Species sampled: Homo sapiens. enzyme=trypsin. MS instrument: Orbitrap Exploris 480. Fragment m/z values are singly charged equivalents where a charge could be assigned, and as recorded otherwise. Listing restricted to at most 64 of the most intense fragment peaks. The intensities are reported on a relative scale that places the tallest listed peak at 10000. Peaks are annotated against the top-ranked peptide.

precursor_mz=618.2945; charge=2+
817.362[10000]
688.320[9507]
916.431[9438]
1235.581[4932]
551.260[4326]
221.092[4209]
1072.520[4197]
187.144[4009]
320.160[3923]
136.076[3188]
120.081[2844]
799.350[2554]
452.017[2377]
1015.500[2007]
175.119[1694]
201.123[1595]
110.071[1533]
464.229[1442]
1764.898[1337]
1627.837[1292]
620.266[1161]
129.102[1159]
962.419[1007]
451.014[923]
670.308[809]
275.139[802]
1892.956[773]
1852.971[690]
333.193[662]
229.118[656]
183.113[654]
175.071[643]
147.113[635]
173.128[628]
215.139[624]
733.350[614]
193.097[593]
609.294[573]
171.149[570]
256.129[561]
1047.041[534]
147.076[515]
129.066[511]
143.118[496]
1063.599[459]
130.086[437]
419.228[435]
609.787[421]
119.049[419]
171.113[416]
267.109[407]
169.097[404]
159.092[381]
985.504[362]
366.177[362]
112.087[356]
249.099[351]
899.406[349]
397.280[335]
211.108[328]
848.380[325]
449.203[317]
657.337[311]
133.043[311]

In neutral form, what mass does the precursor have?
1234.574 Da, calculated as (m/z − 1.00728) × 2.

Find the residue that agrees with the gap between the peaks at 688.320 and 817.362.
Peak-to-peak difference 129.042; matches glutamate (E), residue mass 129.043.

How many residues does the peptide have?
11 residues.

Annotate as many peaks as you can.
817.36 y7; 688.32 y6; 916.43 y8; 1235.58 p; 551.26 y5; 221.09 b2; 1072.52 y10; 320.16 b3; 136.08 imm Y; 799.35 y7-H2O; 1015.50 y9; 175.12 y1; 201.12 internal VE-CO; 110.07 imm H; 464.23 y4; 670.31 y6-H2O; 229.12 internal VE; 193.10 a2; 609.29 p-H2O²⁺; 419.23 b4; 609.79 p-NH3²⁺; 267.11 internal EH; 366.18 internal VEH; 112.09 imm R-NH3; 249.10 internal EH-H2O; 899.41 y8-NH3; 211.11 internal VE-H2O

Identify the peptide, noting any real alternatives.
YGVVEHSGTMR (prob. 0.90)

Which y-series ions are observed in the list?
y1, y4, y5, y6, y7, y8, y9 and y10.

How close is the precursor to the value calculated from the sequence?
Calculated m/z 618.2955 implies an error of -1.6 ppm.